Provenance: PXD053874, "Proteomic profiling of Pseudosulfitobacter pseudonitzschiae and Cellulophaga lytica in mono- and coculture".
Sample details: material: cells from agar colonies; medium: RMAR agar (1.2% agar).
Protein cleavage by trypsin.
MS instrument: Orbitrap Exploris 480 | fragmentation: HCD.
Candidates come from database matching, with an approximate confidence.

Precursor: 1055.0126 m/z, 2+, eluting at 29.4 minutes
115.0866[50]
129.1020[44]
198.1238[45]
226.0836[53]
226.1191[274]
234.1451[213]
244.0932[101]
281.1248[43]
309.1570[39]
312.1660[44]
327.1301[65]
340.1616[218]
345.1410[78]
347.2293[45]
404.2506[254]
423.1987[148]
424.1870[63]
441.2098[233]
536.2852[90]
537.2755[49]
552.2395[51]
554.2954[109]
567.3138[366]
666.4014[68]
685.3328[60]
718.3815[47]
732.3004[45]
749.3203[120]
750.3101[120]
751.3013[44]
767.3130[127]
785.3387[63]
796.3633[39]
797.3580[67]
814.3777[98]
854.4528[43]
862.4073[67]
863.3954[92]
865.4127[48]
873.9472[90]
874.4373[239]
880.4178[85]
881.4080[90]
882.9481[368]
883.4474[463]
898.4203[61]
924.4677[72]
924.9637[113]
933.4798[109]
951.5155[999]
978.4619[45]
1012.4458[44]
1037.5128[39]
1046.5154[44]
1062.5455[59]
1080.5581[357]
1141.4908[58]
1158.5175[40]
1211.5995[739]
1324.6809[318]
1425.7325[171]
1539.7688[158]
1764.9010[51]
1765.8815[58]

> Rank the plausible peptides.
1. ENTPQNTIMEPSTVYGISK (prob. 0.99)

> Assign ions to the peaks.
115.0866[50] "n/a"
129.1020[44] "y1-H2O"
198.1238[45] "int. PQ-CO"
226.0836[53] "b2-H2O"
226.1191[274] "int. PQ"
234.1451[213] "y2"
244.0932[101] "b2"
281.1248[43] "n/a"
309.1570[39] "n/a"
312.1660[44] "n/a"
327.1301[65] "b3-H2O"
340.1616[218] "int. PQN"
345.1410[78] "b3"
347.2293[45] "y3"
404.2506[254] "y4"
423.1987[148] "n/a"
424.1870[63] "b4-H2O"
441.2098[233] "int. NTPQ"
536.2852[90] "n/a"
537.2755[49] "n/a"
552.2395[51] "b5-H2O"
554.2954[109] "int. PQNTI"
567.3138[366] "y5"
666.4014[68] "n/a"
685.3328[60] "int. PQNTIM"
718.3815[47] "n/a"
732.3004[45] "n/a"
749.3203[120] "n/a"
750.3101[120] "n/a"
751.3013[44] "n/a"
767.3130[127] "n/a"
785.3387[63] "b7"
796.3633[39] "n/a"
797.3580[67] "n/a"
814.3777[98] "n/a"
854.4528[43] "n/a"
862.4073[67] "n/a"
863.3954[92] "n/a"
865.4127[48] "n/a"
873.9472[90] "y16-H2O 2+"
874.4373[239] "y16-NH3 2+"
880.4178[85] "b8-H2O"
881.4080[90] "b8-NH3"
882.9481[368] "y16 2+"
883.4474[463] "y16 2+ iso1"
898.4203[61] "b8"
924.4677[72] "y17-H2O 2+"
924.9637[113] "y17-NH3 2+"
933.4798[109] "n/a"
951.5155[999] "y9"
978.4619[45] "n/a"
1012.4458[44] "b9-NH3"
1037.5128[39] "n/a"
1046.5154[44] "n/a"
1062.5455[59] "y10-H2O"
1080.5581[357] "y10"
1141.4908[58] "b10-NH3"
1158.5175[40] "b10"
1211.5995[739] "y11"
1324.6809[318] "y12"
1425.7325[171] "y13"
1539.7688[158] "y14"
1764.9010[51] "y16"
1765.8815[58] "n/a"

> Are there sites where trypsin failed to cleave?
No missed sites.